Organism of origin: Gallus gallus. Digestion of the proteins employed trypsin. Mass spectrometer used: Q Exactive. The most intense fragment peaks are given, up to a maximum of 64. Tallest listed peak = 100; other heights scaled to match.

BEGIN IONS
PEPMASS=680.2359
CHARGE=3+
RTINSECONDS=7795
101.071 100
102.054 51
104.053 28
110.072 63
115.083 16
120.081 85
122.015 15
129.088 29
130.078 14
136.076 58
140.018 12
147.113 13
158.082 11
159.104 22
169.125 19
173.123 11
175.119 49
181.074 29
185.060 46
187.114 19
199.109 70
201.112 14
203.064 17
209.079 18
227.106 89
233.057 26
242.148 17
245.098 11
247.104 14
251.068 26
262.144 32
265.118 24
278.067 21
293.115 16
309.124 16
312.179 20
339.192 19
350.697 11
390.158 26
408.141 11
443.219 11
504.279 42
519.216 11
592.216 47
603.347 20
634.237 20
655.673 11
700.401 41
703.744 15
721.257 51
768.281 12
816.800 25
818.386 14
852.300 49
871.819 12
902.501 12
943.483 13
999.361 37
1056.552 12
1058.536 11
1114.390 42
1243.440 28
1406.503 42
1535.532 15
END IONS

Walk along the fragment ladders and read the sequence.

Since the precursor at m/z 680.2359 has charge 3+, its neutral mass is 2037.686 Da.

y ions: C-terminus first, starting mass water plus a proton (19.018):
y1 175.119: +156.101 = R
y2 312.179: +137.060 = H
y3 443.219: +131.040 = M
y4 592.216: +148.997 = C(+45.99)
y5 721.257: +129.041 = E
y6 852.300: +131.043 = M
y7 999.361: +147.061 = F
y8 1114.390: +115.029 = D
y9 1243.440: +129.050 = E
y10 1406.503: +163.063 = Y
y11 1535.532: +129.029 = E
Whole peptide (MH+) minus the last y ion: 503.16 = an open gap

These steps get as far as {503.16}EYEDFMEC[+45.9877]MHR, leaving the gaps open.

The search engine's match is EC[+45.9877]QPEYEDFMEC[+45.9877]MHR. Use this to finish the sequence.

503.16 = EC[+45.9877]QP (calculated 503.151)
Total: 2037.686 Da calculated, 2037.686 Da from the precursor.

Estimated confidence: very strong
Matched peaks: {"175.119": "y1", "312.179": "y2", "443.219": "y3", "592.216": "y4", "721.257": "y5", "852.300": "y6", "999.361": "y7", "1114.390": "y8", "1243.440": "y9", "1406.503": "y10", "703.744": "y10++", "1535.532": "y11", "768.281": "y11++", "816.800": "y12++", "871.819": "y13-H2O++", "102.054": "a1", "265.118": "int. EY-CO", "293.115": "int. EY", "408.141": "int. YED", "634.237": "int. PEYED", "101.071": "Imm-Q", "104.053": "Imm-M", "110.072": "Imm-H", "120.081": "Imm-F", "136.076": "Imm-Y"}
Probably co-isolated: ENPQLLQQISQHQEHFIHMLNEPVIESR, 5+, precursor 679.74. Ions: y4 504.279, y5 603.347, y6 700.401, y8 943.483